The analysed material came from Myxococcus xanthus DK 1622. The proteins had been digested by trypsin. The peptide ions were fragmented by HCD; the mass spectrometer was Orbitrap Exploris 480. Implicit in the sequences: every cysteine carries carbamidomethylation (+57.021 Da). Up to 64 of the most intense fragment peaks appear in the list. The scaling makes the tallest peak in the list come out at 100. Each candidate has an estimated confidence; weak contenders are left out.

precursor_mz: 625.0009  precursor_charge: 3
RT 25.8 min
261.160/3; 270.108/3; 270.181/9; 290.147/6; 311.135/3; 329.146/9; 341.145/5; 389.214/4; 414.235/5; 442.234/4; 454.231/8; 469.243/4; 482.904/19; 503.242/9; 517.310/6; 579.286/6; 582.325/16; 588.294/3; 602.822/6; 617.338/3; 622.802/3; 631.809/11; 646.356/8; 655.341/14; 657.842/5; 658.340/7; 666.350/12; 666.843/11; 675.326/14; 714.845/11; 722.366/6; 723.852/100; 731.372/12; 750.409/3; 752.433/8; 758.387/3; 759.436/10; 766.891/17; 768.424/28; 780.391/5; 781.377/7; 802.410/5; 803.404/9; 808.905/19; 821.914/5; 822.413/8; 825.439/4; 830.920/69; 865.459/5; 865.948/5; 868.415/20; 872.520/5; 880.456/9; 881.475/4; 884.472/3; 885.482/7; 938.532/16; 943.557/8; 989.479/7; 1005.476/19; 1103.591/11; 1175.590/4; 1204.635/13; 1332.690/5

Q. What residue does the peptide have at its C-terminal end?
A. R (arginine).

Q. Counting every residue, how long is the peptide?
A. A total of 17 residues.

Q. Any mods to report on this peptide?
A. No, none to report.

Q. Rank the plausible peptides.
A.
1. LVGAAEQTCALLEKVDR, 99%

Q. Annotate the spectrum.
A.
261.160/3 [unknown]; 270.108/3 [unknown]; 270.181/9 [b3]; 290.147/6 [y2]; 311.135/3 [internal-AEQ-H2O]; 329.146/9 [internal-AEQ]; 341.145/5 [unknown]; 389.214/4 [y3]; 414.235/5 [unknown]; 442.234/4 [unknown]; 454.231/8 [unknown]; 469.243/4 [unknown]; 482.904/19 [unknown]; 503.242/9 [unknown]; 517.310/6 [y4]; 579.286/6 [unknown]; 582.325/16 [unknown]; 588.294/3 [unknown]; 602.822/6 [y10++]; 617.338/3 [unknown]; 622.802/3 [unknown]; 631.809/11 [unknown]; 646.356/8 [y5]; 655.341/14 [unknown]; 657.842/5 [y11-H2O++]; 658.340/7 [y11-NH3++]; 666.350/12 [unknown]; 666.843/11 [unknown]; 675.326/14 [unknown]; 714.845/11 [unknown]; 722.366/6 [y12-H2O++]; 723.852/100 [unknown]; 731.372/12 [y12++]; 750.409/3 [unknown]; 752.433/8 [unknown]; 758.387/3 [unknown]; 759.436/10 [y6]; 766.891/17 [y13++]; 768.424/28 [unknown]; 780.391/5 [unknown]; 781.377/7 [unknown]; 802.410/5 [y14++]; 803.404/9 [unknown]; 808.905/19 [unknown]; 821.914/5 [y15-H2O++]; 822.413/8 [y15-NH3++]; 825.439/4 [unknown]; 830.920/69 [y15++]; 865.459/5 [unknown]; 865.948/5 [unknown]; 868.415/20 [unknown]; 872.520/5 [y7]; 880.456/9 [y16++]; 881.475/4 [unknown]; 884.472/3 [unknown]; 885.482/7 [unknown]; 938.532/16 [unknown]; 943.557/8 [y8]; 989.479/7 [unknown]; 1005.476/19 [unknown]; 1103.591/11 [y9]; 1175.590/4 [unknown]; 1204.635/13 [y10]; 1332.690/5 [y11]

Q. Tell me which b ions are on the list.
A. b3.

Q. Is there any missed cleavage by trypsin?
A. Number missed: 1, directly after K14.

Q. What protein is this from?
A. Calcineurin-like phosphoesterase domain-containing protein (MXAN_4186, Q1D4R2), residues 175 to 191.

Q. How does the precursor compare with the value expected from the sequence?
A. Calculated m/z 624.9998 implies an error of +1.8 ppm.